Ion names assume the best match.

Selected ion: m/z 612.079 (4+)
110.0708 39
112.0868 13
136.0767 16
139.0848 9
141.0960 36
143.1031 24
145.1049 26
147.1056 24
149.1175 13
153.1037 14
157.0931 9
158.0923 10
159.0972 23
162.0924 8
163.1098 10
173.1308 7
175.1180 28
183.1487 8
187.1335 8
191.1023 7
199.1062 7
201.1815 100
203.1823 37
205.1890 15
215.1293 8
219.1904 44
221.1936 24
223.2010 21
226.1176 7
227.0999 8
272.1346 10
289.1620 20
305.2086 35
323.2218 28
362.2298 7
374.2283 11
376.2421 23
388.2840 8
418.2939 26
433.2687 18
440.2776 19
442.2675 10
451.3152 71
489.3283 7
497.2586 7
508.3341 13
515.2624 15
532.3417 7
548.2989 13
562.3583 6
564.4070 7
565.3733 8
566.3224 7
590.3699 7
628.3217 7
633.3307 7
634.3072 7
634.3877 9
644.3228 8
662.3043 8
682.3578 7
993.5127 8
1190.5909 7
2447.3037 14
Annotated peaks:
112.0868: immonium R-NH3
158.0923: y1-NH3
175.1180: y1
272.1346: y2-NH3
289.1620: y2
305.2086: whole tag
433.2687: b1
515.2624: y4
548.2989: b2
633.3307: y15^3
644.3228: b8^2
1190.5909: b7
Top candidate: (+304.21)-QDRDLEEPINFRLPENR - very likely, 90%
Modified residues: an iTRAQ 8-plex tag on the N-terminus; Theoretical neutral mass: 2444.2715 Da; Cleavages seen: 7 of 16; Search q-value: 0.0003; Precursor neutral mass: 2444.287 Da

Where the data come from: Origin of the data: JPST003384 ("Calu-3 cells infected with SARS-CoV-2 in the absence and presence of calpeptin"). Sample from Homo sapiens. Sample conditions: strain: Calu-3; material: cells. Digestion enzyme: trypsin. What were the spectra measured on? TripleTOF 5600.